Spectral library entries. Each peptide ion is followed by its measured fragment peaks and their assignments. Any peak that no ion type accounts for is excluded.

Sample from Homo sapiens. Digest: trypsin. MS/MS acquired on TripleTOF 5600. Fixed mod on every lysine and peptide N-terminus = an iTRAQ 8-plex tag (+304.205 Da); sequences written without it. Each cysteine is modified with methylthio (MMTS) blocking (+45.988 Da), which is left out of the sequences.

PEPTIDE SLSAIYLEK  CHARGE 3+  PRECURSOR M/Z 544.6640
136.077/100 = imm Y;
185.126/2 = internal AI;
243.134/4 = internal LE;
392.243/23 = b1;
434.295/1 = y1-NH3;
451.318/60 = y1;
477.334/5 = a2;
487.317/8 = b2-H2O;
505.327/16 = b2;
562.351/21 = y2-H2O;
574.345/56 = b3-H2O;
580.357/53 = y2;
592.355/40 = b3;
635.405/14 = a4;
645.386/28 = b4-H2O;
663.394/95 = b4;
693.440/22 = y3;
758.478/2 = b5-H2O;
776.478/60 = b5;
856.511/11 = y4;
911.541/3 = a6;
939.550/17 = b6
Confidence: 99%

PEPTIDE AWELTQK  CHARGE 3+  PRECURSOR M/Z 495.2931
102.055/9 = imm E;
159.091/45 = imm W;
305.210/36 = whole tag;
348.248/12 = a1;
376.248/100 = b1;
451.314/97 = y1;
534.333/14 = a2;
544.326/5 = b2-H2O;
562.339/63 = b2;
579.370/19 = y2;
663.372/7 = a3;
673.373/4 = b3-H2O;
680.425/27 = y3;
691.376/65 = b3;
775.484/5 = y4-H2O;
804.449/19 = b4
Confidence: 98%

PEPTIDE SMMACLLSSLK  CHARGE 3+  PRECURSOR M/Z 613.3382
451.317/100 = y1;
564.391/84 = y2;
654.327/94 = b3;
725.360/56 = b4;
738.454/56 = y4;
851.552/38 = y5;
874.352/72 = b5;
1256.585/19 = b9-H2O
Confidence: 90%

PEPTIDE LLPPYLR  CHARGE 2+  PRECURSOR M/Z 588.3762
136.077/6 = imm Y;
158.095/3 = y1-NH3;
175.120/19 = y1;
271.179/3 = y2-NH3;
288.205/2 = y2;
305.211/11 = whole tag;
358.178/8 = internal PPY;
390.303/7 = a1;
418.297/52 = b1;
471.261/8 = internal LPPY;
503.385/5 = a2;
531.288/4 = y4-NH3;
531.380/31 = b2;
548.319/8 = y4;
579.366/1 = p-H2O 2+;
628.347/17 = y5-NH3;
645.373/49 = y5;
741.432/2 = y6-NH3;
758.456/33 = y6;
888.552/3 = b5;
1001.645/1 = b6;
1175.747/100 = p
Confidence: 95%